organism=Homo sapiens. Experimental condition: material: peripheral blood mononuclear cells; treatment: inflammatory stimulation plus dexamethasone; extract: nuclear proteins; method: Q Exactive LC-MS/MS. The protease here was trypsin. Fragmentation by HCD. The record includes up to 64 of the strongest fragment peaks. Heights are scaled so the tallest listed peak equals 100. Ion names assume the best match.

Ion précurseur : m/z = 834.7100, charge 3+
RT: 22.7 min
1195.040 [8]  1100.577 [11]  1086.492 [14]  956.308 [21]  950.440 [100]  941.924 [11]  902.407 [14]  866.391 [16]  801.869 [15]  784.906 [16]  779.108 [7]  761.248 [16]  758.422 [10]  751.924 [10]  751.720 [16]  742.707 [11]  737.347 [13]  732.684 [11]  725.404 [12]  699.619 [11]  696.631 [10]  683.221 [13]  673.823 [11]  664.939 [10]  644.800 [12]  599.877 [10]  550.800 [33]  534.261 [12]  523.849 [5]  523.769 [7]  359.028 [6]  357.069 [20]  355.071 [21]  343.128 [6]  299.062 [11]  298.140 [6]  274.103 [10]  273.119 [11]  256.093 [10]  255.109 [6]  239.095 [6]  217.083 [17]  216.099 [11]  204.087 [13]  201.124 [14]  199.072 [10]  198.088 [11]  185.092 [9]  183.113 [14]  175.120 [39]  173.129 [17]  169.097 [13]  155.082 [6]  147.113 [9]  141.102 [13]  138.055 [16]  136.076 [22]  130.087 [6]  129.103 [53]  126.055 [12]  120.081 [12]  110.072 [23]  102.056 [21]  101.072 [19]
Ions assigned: 950.44 is y16++ | 175.12 is y1 | 550.80 is y9++ | 102.06 is immonium E | 101.07 is immonium Q | 173.13 is a2 | 866.39 is y14++ | 801.87 is y13++ | 183.11 is b2-H2O | 201.12 is b2 | 1086.49 is y19++ | 737.35 is y12++ | 725.40 is y6-NH3 | 273.12 is int. GSQ | 941.92 is y16-NH3++ | 1100.58 is y9 | 256.09 is int. SEG-H2O | 274.10 is int. SEG | 255.11 is int. GSQ-H2O | 298.14 is int. PAE
Possible identities:
#1 LSEGSQPAEEEEDQETPSRNLR as its M+1 isotope | low
#2 LSEGSQ[Deamidated]PAEEEEDQETPSRNLR | very low
Deamidation and a 13C precursor both add about 1 Da.
Protein match: Apoptotic chromatin condensation inducer in the nucleus (ACIN1, Q9UKV3)
Residues: 239-260